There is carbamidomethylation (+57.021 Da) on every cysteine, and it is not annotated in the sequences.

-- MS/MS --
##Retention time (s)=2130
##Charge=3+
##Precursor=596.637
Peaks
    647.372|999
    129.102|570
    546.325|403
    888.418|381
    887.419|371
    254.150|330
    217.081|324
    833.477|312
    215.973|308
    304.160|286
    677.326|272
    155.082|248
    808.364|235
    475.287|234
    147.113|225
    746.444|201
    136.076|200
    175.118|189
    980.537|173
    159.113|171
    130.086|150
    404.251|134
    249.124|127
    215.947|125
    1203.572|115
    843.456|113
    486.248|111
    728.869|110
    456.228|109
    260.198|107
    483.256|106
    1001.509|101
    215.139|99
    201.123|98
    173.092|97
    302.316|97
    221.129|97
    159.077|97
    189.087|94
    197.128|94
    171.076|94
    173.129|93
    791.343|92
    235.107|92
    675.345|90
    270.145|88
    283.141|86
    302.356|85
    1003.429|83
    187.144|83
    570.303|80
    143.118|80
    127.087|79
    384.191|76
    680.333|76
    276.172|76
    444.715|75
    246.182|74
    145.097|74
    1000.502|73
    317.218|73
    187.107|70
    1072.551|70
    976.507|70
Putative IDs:
  FKESNAMFSVTAASAVK (prob. 0.99)
Theoretical neutral mass: 1786.8924 Da
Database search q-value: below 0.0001
Ion assignments: 129.102 = y1-H2O+; 130.086 = y1-NH3+; 147.113 = y1+; 159.113 = y3++; 246.182 = y2+; 276.172 = b2+; 317.218 = y3+; 404.251 = y4+; 475.287 = y5+; 546.325 = y6+; 647.372 = y7+; 677.326 = b6+; 746.444 = y8+; 791.343 = b7-NH3+; 808.364 = b7+; 833.477 = y9+; 980.537 = y10+

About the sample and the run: Sample: Giardia duodenalis assemblage B. Experimental condition: strain: WBC6; material: trophozoites; genotype: wild type (untransfected); medium: modified TYI-S-33. Peptides were generated by digestion with trypsin. Peptides were fragmented with HCD and the spectra were recorded on Q Exactive HF.